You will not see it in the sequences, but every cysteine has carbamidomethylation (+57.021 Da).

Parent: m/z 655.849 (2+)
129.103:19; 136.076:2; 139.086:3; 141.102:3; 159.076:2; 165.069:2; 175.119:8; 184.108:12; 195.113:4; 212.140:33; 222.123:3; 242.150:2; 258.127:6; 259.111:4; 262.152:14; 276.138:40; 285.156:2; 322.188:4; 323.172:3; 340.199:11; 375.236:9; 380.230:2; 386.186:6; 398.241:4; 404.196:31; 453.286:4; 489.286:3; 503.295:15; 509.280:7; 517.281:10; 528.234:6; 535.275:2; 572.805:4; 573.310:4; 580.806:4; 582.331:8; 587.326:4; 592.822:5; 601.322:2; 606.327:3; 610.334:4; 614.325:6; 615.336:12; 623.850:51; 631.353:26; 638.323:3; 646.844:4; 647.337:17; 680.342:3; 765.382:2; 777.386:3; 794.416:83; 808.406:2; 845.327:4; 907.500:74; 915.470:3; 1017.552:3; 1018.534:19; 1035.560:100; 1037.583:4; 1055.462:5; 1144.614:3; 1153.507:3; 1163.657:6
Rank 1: M(+15.99)KQIYQQLSR (prob. 0.99)
PTMs: oxidation on M1; Chemical formula: C56H95N17O17S; Share of listed intensity explained: 81%; Observed mass: 1309.683 Da; Order taken from the database: none
Identified fragments:
1035.560 y8
794.416 y6
907.500 y7
623.850 parent-64^2+
276.138 b2
212.140 b2-64
404.196 b3
631.353 y5
1018.534 y8-17
647.337 parent-17^2+
503.295 y4
262.152 y2
340.199 b3-64
517.281 b4
375.236 y3
175.119 y1
582.331 y9^2+
509.280 y8-18^2+
258.127 b2-18
386.186 b3-18
614.325 y5-17
1163.657 y9
259.111 b2-17
453.286 b4-64
646.844 parent-18^2+
680.342 b5
1017.552 y8-18
489.286 a4
777.386 y6-17
136.076 immonium Y
808.406 b6
242.150 QI internal

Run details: Species sampled: Homo sapiens. Peptides were generated by digestion with trypsin. Fragmented using HCD.